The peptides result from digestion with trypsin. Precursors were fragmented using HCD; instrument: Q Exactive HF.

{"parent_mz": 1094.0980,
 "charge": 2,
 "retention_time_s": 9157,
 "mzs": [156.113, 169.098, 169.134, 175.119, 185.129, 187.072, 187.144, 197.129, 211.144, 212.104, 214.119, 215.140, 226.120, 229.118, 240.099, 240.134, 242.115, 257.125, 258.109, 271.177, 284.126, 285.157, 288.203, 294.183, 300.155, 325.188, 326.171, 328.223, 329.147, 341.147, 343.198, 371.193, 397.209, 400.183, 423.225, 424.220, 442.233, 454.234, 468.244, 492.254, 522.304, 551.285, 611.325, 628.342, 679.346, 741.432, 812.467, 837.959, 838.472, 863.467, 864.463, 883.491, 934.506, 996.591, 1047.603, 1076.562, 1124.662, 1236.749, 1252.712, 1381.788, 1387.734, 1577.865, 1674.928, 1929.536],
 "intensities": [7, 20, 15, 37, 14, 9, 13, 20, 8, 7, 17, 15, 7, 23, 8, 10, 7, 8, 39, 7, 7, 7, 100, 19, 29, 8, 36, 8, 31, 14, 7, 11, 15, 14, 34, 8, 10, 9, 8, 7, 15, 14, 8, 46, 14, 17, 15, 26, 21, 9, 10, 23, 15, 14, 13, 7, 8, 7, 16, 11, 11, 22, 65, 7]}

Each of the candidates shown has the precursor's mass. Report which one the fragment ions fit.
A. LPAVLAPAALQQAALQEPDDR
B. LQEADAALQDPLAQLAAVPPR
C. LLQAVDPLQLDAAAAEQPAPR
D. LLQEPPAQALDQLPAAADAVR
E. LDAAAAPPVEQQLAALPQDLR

Result: E, LDAAAAPPVEQQLAALPQDLR.

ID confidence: 99%
What each peak is: 175.119 [y(1) +R] | 288.203 [y(2) +L] | 628.342 [y(5) +PQD] | 741.432 [y(6) +L] | 812.467 [y(7) +A] | 883.491 [y(8) +A] | 996.591 [y(9) +L] | 1124.662 [y(10) +Q] | 1252.712 [y(11) +Q] | 1577.865 [y(14) +PVE] | 1674.928 [y(15) +P] | 837.959 [y(15) 2+] | 229.118 [b(2) +LD] | 300.155 [b(3) +A] | 371.193 [b(4) +A] | 442.233 [b(5) +A] | 271.177 [y(2)-NH3] | 611.325 [y(5)-NH3] | 864.463 [y(16)-H2O 2+] | 424.220 [b(5)-H2O] | 343.198 [a(4)] | 169.098 [internal AP] | 169.134 [internal PV-CO] | 185.129 [internal LA] | 187.072 [internal DA] | 197.129 [internal PV] | 211.144 [internal LP] | 214.119 [internal AAA] | 226.120 [internal PQ] | 240.099 [internal EQ-H2O] | 240.134 [internal AAP] | 257.125 [internal QQ] | 258.109 [internal EQ] | 285.157 [internal AAAA] | 294.183 [internal PPV] | 326.171 [internal PVE] | 329.147 [internal DAAA] | 341.147 [internal PQD] | 423.225 [internal PPVE] | 551.285 [internal PPVEQ] | 679.346 [internal PPVEQQ]